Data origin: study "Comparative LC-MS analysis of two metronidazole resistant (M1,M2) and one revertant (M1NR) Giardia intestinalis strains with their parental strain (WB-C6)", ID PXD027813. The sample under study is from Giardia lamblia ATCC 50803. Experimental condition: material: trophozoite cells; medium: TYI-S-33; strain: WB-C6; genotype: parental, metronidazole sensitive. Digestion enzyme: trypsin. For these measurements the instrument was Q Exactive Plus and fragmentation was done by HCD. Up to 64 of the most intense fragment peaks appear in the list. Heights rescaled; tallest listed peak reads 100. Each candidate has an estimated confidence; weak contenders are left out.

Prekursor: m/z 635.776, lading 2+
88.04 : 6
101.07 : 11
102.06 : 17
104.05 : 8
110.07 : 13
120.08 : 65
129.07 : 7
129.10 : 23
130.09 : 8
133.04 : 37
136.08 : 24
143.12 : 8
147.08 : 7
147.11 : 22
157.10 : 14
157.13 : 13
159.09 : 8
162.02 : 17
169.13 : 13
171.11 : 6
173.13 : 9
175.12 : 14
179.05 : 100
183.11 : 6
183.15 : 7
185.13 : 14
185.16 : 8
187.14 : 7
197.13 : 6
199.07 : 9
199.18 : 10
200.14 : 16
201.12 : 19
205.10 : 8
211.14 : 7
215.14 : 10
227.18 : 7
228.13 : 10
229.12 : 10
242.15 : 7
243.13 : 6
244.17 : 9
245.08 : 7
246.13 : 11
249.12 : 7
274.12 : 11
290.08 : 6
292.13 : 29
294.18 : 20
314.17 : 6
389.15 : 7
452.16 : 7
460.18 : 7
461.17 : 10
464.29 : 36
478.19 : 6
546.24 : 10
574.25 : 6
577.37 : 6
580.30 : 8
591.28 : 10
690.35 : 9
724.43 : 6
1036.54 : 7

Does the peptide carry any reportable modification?
Yes, the peptide bears carbamidomethylation on C8 and carbamidomethylation on C10.

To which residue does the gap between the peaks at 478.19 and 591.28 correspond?
Observed 113.09, residue mass 113.08, matched to leucine or isoleucine (L/I).

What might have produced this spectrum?
  QYADIVEC[Carbamidomethyl]LC[Carbamidomethyl] [almost certain]

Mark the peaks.
179.05 y1; 452.16 y3; 292.13 b2; 478.19 b4; 591.28 b5; 690.35 b6; 274.12 b2-H2O; 460.18 b4-H2O; 461.17 b4-NH3; 574.25 b5-NH3; 101.07 a1; 389.15 VEC[Carbamidomethyl] internal; 88.04 D immonium; 102.06 E immonium; 133.04 C(cam) immonium; 136.08 Y immonium

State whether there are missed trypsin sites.
It has none.

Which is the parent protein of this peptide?
Ribosomal protein S12 (GL50803_0033862, A8BUG8, Giardia intestinalis), residues 52 to 61.